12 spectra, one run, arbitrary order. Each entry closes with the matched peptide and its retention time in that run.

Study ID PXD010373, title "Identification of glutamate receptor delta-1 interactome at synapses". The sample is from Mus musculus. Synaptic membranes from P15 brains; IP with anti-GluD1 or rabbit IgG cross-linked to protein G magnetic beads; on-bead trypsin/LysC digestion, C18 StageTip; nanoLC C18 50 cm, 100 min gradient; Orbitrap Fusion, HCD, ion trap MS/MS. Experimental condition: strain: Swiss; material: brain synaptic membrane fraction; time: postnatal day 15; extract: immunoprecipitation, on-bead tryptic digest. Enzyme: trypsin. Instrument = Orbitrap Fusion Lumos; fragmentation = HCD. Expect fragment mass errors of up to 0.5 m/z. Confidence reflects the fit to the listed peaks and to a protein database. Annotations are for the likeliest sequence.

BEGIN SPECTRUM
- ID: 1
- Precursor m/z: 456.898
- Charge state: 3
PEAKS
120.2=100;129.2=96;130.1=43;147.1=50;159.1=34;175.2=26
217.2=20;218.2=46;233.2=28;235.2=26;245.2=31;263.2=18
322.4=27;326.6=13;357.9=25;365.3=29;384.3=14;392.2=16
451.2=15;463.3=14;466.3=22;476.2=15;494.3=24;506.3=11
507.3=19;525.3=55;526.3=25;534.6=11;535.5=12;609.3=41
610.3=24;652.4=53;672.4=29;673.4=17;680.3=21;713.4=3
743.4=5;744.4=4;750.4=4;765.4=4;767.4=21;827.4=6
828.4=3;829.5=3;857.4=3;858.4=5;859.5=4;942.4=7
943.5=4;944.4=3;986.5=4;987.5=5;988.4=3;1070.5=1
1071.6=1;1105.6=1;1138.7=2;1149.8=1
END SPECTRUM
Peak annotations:
y1+ 147.1
y2+ 218.2
y3+ 365.3
y4+ 494.3
y5+ 609.3
y6+ 680.3
y7+ 827.4
y8+ 942.4
y9+ 1070.5
y9+++ 357.9
y1-H2O+ 129.2
y4-H2O+ 476.2
b5-NH3+ 525.3
b6-NH3+ 672.4
b7-NH3+ 743.4
b8-H2O+ 857.4
b8-NH3+ 858.4
b9-H2O+ 986.5
b9-NH3+ 987.5
precursor-H2O+++ 451.2
imm(F) 120.2
b5-NH3+ M+1 526.3
b6-NH3+ M+1 673.4
y7+ M+1 828.4
y8+ M+1 943.5
b9-NH3+ M+1 988.4
Likeliest peptide: QGLKDFADEFAK
How sure: near certain
Recorded at 45.3 min

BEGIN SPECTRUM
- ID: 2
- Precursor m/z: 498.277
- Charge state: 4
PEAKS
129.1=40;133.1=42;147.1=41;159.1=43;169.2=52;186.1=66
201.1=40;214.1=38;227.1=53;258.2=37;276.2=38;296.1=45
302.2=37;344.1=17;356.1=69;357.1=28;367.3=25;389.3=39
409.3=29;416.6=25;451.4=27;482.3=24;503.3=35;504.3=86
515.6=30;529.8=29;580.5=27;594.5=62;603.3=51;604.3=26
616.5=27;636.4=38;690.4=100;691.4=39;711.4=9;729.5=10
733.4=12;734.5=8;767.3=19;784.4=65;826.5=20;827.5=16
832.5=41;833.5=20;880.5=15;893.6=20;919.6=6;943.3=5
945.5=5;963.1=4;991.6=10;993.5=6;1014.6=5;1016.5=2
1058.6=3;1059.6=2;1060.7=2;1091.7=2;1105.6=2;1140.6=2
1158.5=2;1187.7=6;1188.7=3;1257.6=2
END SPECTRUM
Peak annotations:
y1+ 147.1
y2+ 276.2
y3+ 389.3
y4+ 504.3
y5+ 603.3
y5++ 302.2
y6+ 690.4
y10+ 1158.5
y11+ 1257.6
b2+ 159.1
b3+ 296.1
b4+ 409.3
b6+ 636.4
b7+ 733.4
b7++ 367.3
b8+ 832.5
b8++ 416.6
b10+ 1058.6
b10++ 529.8
b11+ 1187.7
b11++ 594.5
y1-H2O+ 129.1
y10-H2O+ 1140.6
y5+ M+1 604.3
y6+ M+1 691.4
b8+ M+1 833.5
b11+ M+1 1188.7
Likeliest peptide: SAHLKVPVPEEISVDLEK
How sure: near certain
Recorded at 48.6 min

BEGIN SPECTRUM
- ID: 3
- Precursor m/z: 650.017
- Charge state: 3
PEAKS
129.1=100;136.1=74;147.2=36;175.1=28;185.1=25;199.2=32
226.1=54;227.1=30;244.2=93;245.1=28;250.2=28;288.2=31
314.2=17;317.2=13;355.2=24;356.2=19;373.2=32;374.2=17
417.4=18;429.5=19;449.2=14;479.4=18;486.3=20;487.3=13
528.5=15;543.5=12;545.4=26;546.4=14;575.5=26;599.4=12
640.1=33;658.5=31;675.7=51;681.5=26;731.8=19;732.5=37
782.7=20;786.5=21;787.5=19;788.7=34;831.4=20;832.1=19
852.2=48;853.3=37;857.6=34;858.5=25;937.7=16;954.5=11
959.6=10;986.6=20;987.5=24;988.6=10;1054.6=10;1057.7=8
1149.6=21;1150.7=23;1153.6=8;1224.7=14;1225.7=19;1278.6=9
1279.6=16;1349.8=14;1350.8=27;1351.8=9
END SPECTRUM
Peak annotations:
y1+ 175.1
y2+ 288.2
y3+ 417.4
y4+ 545.4
y5+ 658.5
y6+ 786.5
y7+ 857.6
y7++ 429.5
y8+ 986.6
y9+ 1149.6
y9++ 575.5
y10+ 1278.6
y10++ 640.1
y11+ 1349.8
y11++ 675.7
y13++ 788.7
b2+ 244.2
b3+ 373.2
b4+ 486.3
b5+ 599.4
b2-H2O+ 226.1
b3-H2O+ 355.2
imm(Y) 136.1
Likeliest peptide: DKEIIAEYEAQIKEIR
How sure: near certain
Recorded at 51.6 min

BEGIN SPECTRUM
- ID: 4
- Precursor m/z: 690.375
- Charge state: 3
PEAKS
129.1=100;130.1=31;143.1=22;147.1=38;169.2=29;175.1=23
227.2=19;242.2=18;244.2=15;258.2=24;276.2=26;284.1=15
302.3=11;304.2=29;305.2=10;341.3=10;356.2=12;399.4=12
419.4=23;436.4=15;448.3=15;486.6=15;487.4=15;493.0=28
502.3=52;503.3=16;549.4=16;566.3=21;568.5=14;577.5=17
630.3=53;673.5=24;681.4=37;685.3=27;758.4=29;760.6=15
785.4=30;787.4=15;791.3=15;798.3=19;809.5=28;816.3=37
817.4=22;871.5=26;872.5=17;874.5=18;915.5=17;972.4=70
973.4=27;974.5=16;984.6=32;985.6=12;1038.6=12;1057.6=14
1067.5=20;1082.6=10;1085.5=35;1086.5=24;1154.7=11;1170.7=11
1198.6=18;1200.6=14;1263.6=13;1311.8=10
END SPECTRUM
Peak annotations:
y1+ 147.1
y2+ 276.2
y4+ 502.3
y5+ 630.3
y6+ 758.4
y7+ 871.5
y7++ 436.4
y8+ 984.6
y8++ 493.0
y9++ 549.4
y10+ 1154.7
b4+ 566.3
b6+ 816.3
b7+ 915.5
b8+ 972.4
b8++ 486.6
b9+ 1085.5
b10+ 1198.6
b11+ 1311.8
y2-H2O+ 258.2
b6-H2O+ 798.3
b9-H2O+ 1067.5
a1+ or y1-H2O+ 129.1
y4+ M+1 503.3
b6+ M+1 817.4
y7+ M+1 872.5
b8+ M+1 973.4
y8+ M+1 985.6
b9+ M+1 1086.5
Likeliest peptide: RYMDYSVGILIKKPEEK
How sure: near certain
Recorded at 33.6 min

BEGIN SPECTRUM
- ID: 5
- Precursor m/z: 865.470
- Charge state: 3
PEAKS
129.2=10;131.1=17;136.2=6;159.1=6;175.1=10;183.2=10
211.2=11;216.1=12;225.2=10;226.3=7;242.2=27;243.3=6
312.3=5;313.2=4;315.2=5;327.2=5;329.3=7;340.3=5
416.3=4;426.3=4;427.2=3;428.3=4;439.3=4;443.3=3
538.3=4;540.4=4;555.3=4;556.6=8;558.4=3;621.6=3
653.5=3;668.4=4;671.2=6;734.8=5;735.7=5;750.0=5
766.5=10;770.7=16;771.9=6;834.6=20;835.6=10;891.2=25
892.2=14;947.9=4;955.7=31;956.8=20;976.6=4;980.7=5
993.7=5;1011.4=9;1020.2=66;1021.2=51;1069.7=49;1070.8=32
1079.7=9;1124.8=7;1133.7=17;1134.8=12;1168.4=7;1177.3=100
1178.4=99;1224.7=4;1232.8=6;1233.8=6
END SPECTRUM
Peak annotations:
y1+ 175.1
y3+ 416.3
y10++ 621.6
y11++ 671.2
y13++ 770.7
y14++ 834.6
y15++ 891.2
y16++ 955.7
y17++ 1020.2
y18++ 1069.7
y19++ 1133.7
y20++ 1177.3
b2+ 242.2
b3+ 329.3
y10-NH3+ 1224.7
b2-NH3+ 225.2
b4-H2O+ 439.3
b5-H2O+ 538.3
y17-H2O++ or y17-NH3++ 1011.4
Likeliest peptide: LQSQVEELQAQVEQLRGLEQLR
How sure: near certain
Recorded at 78.9 min

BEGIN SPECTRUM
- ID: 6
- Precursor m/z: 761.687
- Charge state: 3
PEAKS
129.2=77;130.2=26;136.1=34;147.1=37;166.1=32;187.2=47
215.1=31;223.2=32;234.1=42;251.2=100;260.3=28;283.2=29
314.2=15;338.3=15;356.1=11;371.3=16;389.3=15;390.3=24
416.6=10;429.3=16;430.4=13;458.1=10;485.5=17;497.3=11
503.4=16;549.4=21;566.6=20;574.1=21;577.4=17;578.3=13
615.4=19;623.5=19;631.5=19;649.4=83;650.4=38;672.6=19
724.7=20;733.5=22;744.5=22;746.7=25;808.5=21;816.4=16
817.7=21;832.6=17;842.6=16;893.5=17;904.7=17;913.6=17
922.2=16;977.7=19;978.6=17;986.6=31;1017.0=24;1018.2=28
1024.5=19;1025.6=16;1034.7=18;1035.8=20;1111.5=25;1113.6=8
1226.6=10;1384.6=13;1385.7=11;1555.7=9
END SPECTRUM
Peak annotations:
y1+ 147.1
y2+ 260.3
y3+ 389.3
y5+ 649.4
y7+ 893.5
y8+ 1024.5
y9+ 1111.5
y10+ 1226.6
y13+ 1555.7
y14++ 842.6
y17++ 1017.0
b2+ 251.2
b3+ 338.3
y1-H2O+ 129.2
y3-H2O+ 371.3
a2+ 223.2
imm(Y) 136.1
y5+ M+1 650.4
Likeliest peptide: LHSYVKAEEDSMEDPYELK
How sure: near certain
Recorded at 32.3 min

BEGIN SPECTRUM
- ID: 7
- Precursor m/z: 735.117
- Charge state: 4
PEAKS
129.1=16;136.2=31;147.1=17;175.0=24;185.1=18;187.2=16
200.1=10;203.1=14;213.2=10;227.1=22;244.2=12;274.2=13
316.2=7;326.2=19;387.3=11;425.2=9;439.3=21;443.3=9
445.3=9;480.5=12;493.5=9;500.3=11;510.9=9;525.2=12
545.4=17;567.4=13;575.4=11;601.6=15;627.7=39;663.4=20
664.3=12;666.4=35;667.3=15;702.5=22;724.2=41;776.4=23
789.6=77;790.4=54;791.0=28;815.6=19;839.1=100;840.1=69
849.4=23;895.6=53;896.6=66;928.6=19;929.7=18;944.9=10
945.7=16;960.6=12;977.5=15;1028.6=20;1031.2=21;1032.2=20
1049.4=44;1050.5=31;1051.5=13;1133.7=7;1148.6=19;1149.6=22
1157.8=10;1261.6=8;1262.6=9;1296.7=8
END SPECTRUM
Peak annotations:
y1+ 175.0
y8++ 545.4
y10++ 666.4
y11++ 724.2
y12++ 789.6
y13++ 839.1
y14++ 895.6
y17++ 1031.2
b5+ 500.3
b6+ 663.4
b7+ 776.4
b8++ 439.3
b10+ 1049.4
b10++ 525.2
b11+ 1148.6
b12+ 1261.6
a8+ 849.4
imm(Y) 136.2
b10+ M+1 1050.5
Likeliest peptide: KGDQAYLTGDVLVMDELGYLYFRDR
How sure: near certain
Recorded at 94.4 min

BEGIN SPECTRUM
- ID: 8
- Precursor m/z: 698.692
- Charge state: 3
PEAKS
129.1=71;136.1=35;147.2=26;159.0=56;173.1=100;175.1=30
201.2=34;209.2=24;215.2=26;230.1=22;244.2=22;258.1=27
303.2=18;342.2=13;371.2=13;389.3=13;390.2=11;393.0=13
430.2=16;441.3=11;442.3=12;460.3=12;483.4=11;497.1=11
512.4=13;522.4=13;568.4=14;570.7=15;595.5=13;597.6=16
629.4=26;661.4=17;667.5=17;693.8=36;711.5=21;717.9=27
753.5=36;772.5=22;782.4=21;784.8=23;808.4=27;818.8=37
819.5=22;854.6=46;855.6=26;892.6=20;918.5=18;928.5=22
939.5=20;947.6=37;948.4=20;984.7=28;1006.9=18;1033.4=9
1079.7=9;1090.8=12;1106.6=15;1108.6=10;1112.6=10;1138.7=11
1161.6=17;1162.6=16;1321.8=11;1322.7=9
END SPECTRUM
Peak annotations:
y1+ 147.2
y2+ 303.2
y8+ 1106.6
y10+ 1321.8
y10++ 661.4
y11++ 717.9
y12++ 753.5
y13++ 818.8
y14++ 854.6
y15++ 947.6
b2+ 201.2
b13++ 782.4
y1-H2O+ 129.1
a2+ 173.1
imm(Y) 136.1
imm(W) 159.0
y10+ M+1 1322.7
Likeliest peptide: SIWAMAISQHQFYLDRK
How sure: near certain
Recorded at 58.5 min

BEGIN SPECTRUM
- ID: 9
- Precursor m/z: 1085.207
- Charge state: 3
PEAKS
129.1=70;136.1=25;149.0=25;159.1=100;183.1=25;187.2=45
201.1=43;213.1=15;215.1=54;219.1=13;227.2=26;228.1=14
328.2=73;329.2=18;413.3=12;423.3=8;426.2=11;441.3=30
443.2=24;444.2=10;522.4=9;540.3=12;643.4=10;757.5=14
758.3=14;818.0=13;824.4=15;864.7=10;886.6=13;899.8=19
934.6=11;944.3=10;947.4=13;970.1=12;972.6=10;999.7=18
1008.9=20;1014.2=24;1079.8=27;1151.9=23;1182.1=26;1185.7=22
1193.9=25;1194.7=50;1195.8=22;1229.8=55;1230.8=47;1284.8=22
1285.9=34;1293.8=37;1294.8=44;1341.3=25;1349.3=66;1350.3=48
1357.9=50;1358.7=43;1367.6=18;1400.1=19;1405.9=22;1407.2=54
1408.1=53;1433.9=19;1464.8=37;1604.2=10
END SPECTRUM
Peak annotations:
y4+ 443.2
y6+ 643.4
y7+ 757.5
y8+ 886.6
y13++ 758.3
y17++ 999.7
y21++ 1193.9
y22++ 1229.8
y23++ 1293.8
y24++ 1357.9
y25++ 1407.2
b2+ 215.1
b3+ 328.2
b4+ 441.3
b5+ 540.3
b17++ 934.6
y4-NH3+ 426.2
y23-H2O++ 1284.8
b4-H2O+ 423.3
b5-H2O+ 522.4
a2+ 187.2
a4+ 413.3
y27+++ or y9+ 1014.2
imm(Y) 136.1
y4+ M+1 444.2
Likeliest peptide: TLLLVQQASSQSMTYSEKDEKENSLPNGR
How sure: near certain
Recorded at 43.1 min

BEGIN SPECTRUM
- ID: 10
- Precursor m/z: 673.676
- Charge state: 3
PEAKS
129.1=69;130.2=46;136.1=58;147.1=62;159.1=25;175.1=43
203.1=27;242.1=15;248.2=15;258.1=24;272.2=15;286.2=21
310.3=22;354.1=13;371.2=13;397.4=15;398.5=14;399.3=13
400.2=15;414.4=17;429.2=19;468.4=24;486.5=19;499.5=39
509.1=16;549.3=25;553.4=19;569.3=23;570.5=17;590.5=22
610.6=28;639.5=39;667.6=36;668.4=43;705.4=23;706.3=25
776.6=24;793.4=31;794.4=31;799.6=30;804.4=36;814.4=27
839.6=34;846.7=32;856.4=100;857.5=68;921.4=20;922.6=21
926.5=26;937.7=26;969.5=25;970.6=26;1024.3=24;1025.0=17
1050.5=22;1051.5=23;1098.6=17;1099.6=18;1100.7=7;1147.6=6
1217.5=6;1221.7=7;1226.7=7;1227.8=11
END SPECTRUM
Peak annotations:
y1+ 147.1
y2+ 310.3
y5+ 569.3
y6+ 706.3
y7+ 793.4
y7++ 397.4
y8+ 921.4
y9+ 1050.5
b7+ 799.6
b7++ 400.2
b8+ 856.4
b8++ 429.2
b9+ 969.5
b10+ 1098.6
b11+ 1226.7
b14++ 776.6
y1-H2O+ 129.1
a3+ 371.2
precursor-H2O+++ 667.6
imm(Y) 136.1
b8+ M+1 857.5
Likeliest peptide: ELRSELAGIEQSHTSAYK
How sure: near certain
Recorded at 24.6 min

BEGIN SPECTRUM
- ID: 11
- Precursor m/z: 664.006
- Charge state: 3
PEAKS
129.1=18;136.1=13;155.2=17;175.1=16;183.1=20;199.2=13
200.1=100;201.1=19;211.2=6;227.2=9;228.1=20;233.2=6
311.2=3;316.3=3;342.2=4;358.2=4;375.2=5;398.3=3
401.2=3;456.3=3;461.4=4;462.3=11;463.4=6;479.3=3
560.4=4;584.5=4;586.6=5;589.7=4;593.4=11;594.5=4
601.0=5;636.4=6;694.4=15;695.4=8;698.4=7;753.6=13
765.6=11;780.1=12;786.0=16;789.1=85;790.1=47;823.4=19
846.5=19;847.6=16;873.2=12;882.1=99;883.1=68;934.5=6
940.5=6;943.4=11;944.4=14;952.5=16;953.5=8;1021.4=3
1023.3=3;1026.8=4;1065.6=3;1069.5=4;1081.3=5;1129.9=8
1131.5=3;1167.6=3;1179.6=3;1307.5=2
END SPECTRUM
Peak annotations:
y1+ 175.1
y3+ 375.2
y4+ 462.3
y5+ 593.4
y6+ 694.4
y7+ 823.4
y8+ 952.5
y9+ 1065.6
y10+ 1179.6
y11+ 1307.5
y13++ 789.1
y14++ 846.5
y15++ 882.1
b2+ 228.1
b6++ 342.2
b10+ 1167.6
b10++ 584.5
y3-NH3+ 358.2
y8-H2O+ 934.5
y13-H2O++ 780.1
a2+ 200.1
y5+ M+1 594.5
y6+ M+1 695.4
y8+ M+1 953.5
Likeliest peptide: NIADLRQNLEETMSSLR
How sure: near certain
Recorded at 70.9 min

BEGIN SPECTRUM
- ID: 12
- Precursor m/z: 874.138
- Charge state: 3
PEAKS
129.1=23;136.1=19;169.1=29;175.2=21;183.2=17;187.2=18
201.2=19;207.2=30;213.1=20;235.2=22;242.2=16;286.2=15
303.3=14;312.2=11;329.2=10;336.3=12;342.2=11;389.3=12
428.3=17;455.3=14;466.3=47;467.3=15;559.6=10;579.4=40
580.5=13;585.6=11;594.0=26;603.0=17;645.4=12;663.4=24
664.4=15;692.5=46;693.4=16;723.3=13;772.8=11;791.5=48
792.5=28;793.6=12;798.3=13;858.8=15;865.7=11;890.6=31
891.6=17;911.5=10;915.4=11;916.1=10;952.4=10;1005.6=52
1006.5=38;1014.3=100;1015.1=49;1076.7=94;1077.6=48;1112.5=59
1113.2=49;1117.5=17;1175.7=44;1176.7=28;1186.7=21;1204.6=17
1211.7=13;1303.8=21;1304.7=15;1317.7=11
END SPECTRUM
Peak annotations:
y1+ 175.2
y2+ 303.3
y3+ 466.3
y4+ 579.4
y5+ 692.5
y6+ 791.5
y7+ 890.6
y8+ 1005.6
y9+ 1076.7
y10+ 1175.7
y11+ 1303.8
b2+ 235.2
b3+ 336.3
b6+ 663.4
b10+ 1117.5
b10++ 559.6
b11+ 1204.6
b11++ 603.0
b12+ 1317.7
b13++ 723.3
b14++ 772.8
b17++ 915.4
y2-NH3+ 286.2
b6-H2O+ 645.4
b11-H2O+ 1186.7
b11-H2O++ 594.0
a2+ 207.2
imm(Y) 136.1
y3+ M+1 467.3
y4+ M+1 580.5
y5+ M+1 693.4
y6+ M+1 792.5
y7+ M+1 891.6
y8+ M+1 1006.5
y9+ M+1 1077.6
y10+ M+1 1176.7
y11+ M+1 1304.7
Likeliest peptide: SFTAKQPDELSLQVADVVLIYQR
How sure: near certain
Recorded at 86.2 min